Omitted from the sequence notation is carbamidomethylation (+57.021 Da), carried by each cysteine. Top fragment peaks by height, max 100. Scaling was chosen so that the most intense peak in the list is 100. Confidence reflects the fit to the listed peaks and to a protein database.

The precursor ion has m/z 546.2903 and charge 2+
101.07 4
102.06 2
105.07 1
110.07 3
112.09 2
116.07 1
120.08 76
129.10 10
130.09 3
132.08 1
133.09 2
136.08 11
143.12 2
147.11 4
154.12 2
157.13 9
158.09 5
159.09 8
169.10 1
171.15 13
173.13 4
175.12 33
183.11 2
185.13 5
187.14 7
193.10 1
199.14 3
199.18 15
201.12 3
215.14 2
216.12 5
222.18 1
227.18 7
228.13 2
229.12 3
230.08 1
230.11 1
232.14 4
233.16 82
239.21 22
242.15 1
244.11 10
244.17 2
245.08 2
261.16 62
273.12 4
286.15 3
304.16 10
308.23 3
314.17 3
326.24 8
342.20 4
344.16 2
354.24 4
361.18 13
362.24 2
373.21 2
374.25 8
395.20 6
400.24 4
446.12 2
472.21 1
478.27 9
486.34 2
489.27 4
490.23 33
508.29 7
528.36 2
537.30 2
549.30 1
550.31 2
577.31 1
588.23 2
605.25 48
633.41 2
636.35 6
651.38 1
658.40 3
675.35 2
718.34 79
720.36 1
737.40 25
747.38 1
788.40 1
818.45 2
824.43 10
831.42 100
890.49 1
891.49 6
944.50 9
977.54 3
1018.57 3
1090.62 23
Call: FLILDEADR (high, 99%)
PTMs: none
Elemental formula: C49H78N12O16
Theoretical neutral mass: 1090.5659 Da
Error: +0.2 ppm
Bonds covered: 7 of 8
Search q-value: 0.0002
Stretches of unproven order: A7-D8
Fragment annotation: {"831.42": "y(7)+", "233.16": "a(2)+", "718.34": "y(6)+", "120.08": "immonium F", "261.16": "b(2)+", "605.25": "y(5)+", "175.12": "y(1)+", "490.23": "y(4)+", "199.18": "int LI-CO", "361.18": "y(3)+", "944.50": "y(8)+", "374.25": "b(3)+", "227.18": "int LI", "158.09": "y(1)-NH3+", "273.12": "y(2)-NH3+", "342.20": "int ILD", "201.12": "int LD-CO", "229.12": "int LD", "245.08": "int DE", "588.23": "y(5)-NH3+", "102.06": "immonium E", "112.09": "immonium R-NH3", "344.16": "y(3)-NH3+", "472.21": "y(4)-H2O+"}

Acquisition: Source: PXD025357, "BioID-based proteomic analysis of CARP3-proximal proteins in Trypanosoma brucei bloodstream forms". Sample source (organism): Trypanosoma brucei. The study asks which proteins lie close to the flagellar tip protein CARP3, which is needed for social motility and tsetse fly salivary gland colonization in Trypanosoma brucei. The sample: material: cells; time: bloodstream form. Cleaved with trypsin. The mass spectrometer was Q Exactive. Peaks come from MaxQuant's processed lists, in which most multiply charged fragments are given as 1+.